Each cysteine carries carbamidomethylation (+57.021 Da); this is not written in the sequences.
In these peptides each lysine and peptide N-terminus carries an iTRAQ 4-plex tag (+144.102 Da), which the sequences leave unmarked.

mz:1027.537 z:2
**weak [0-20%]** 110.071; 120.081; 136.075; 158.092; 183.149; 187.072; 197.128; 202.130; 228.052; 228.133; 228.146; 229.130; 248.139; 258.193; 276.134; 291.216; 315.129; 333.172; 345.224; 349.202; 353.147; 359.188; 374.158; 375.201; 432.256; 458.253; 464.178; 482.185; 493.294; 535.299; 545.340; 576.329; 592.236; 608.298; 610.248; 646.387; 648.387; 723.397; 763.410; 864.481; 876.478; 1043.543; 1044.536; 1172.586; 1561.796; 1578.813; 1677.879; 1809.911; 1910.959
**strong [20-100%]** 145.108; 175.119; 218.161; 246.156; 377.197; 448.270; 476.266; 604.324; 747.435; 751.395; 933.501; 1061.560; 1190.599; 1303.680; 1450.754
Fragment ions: 175.119 (y(1)), 345.224 (y(3)), 432.256 (y(4)), 545.340 (y(5)), 646.387 (y(6)), 747.435 (y(7)), 876.478 (y(8)), 933.501 (y(9)), 1061.560 (y(10)), 1190.599 (y(11)), 1303.680 (y(12)), 1450.754 (y(13)), 1578.813 (y(14)), 1677.879 (y(15)), 246.156 (b(1)), 377.197 (b(2)), 476.266 (b(3)), 604.324 (b(4)), 751.395 (b(5)), 864.481 (b(6)), 158.092 (y(1)-NH3), 228.146 (y(2)-H2O), 229.130 (y(2)-NH3), 1043.543 (y(10)-H2O), 1044.536 (y(10)-NH3), 1172.586 (y(11)-H2O), 1561.796 (y(14)-NH3), 359.188 (b(2)-H2O), 458.253 (b(3)-H2O), 218.161 (a(1)), 349.202 (a(2)), 448.270 (a(3)), 576.329 (a(4)), 723.397 (a(5)), 187.072 (int(GE)), 228.133 (int(VQ)), 248.139 (int(QF-CO)), 276.134 (int(QF)), 315.129 (int(EQG)), 375.201 (int(VQF)), 120.081 (immonium F), 145.108 (cleaved tag)
ID: TMVQFLEQGETTLSVAR
Conf.: 99%
Calculated monoisotopic mass: 2053.0636 Da
Matched intensity: 86%
Bonds covered: 15 of 16
Protein's organism: Mus musculus

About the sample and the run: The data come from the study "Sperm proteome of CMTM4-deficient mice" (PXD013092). Derived from Mus musculus. Recorded for this sample: material: sperm; itraq mix: Cmtm4 knockout and wild type. Enzyme: trypsin. Instrument: Q Exactive.